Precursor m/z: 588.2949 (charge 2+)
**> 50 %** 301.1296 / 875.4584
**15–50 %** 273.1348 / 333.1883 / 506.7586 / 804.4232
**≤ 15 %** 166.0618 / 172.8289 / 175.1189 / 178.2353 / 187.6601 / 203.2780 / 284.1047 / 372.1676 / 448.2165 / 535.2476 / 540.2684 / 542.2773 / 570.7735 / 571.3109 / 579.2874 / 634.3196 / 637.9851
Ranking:
1) YHAGIVSN[Deamidated]SAR 99%
Modified residues: deamidation on N8
Elemental formula: C50H78N16O17
Monoisotopic mass: 1174.5731 Da
Precursor error: +1.8 ppm
Bond coverage: 8 of 10
From protein: Probable aminopeptidase NPEPL1 isoform X1 (LOC113494458, A0A7E5VJU0)
Organism: Trichoplusia ni
Precursor neutral mass: 1174.575 Da
Order not shown by the fragments: G4-I5, S9-A10
Fragment matches:
* 175.1189 = y1
* 273.1348 = a2
* 301.1296 = b2
* 333.1883 = y3
* 372.1676 = b3
* 448.2165 = y4
* 506.7586 = y10++
* 535.2476 = y5
* 542.2773 = b5
* 579.2874 = p-H2O++
* 634.3196 = y6
* 804.4232 = y8
* 875.4584 = y9

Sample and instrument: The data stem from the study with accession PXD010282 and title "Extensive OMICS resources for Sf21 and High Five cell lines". Species listed for the study: Spodoptera frugiperda and Trichoplusia ni. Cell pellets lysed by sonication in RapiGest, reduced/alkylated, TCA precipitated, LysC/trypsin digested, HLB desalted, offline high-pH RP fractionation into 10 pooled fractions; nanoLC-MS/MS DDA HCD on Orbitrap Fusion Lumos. Sample details: strain: High Five; material: cells; extract: tryptic peptides, high pH reversed-phase prefractionated; method: MaxQuant Andromeda peak list, HCD FTMS. Proteolysis was carried out with trypsin. Fragments with a clear isotope pattern were recalculated as singly charged ions.